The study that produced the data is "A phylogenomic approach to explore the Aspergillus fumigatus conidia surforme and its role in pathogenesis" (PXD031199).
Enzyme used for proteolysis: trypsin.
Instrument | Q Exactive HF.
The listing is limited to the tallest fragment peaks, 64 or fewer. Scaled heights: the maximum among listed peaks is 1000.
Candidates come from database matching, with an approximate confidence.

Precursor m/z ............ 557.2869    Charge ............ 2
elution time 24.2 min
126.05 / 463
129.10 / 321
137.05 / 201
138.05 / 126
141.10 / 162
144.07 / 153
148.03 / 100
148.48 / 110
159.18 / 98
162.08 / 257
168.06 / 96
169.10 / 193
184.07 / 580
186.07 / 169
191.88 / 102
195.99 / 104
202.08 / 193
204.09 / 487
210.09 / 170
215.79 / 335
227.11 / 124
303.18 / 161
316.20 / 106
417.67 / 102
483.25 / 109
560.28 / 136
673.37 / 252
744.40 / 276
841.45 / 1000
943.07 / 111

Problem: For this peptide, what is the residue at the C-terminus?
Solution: R = arginine.

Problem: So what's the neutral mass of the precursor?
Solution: Multiplying (m/z − 1.00728) by 2 gives a neutral mass of 1112.559 Da.

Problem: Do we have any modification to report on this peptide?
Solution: No, nothing to report.

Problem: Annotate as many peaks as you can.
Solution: 303.18 y3, 560.28 y5, 673.37 y6, 744.40 y7, 841.45 y8, 202.08 b3, 184.07 b3-H2O

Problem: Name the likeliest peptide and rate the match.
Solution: GGSAPALQEGAR
Assignment confidence: 0.99
Other possibilities: none found

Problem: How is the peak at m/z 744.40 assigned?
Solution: The peak at m/z 744.40 is y7: the last 7 residues (ALQEGAR), charge 1+.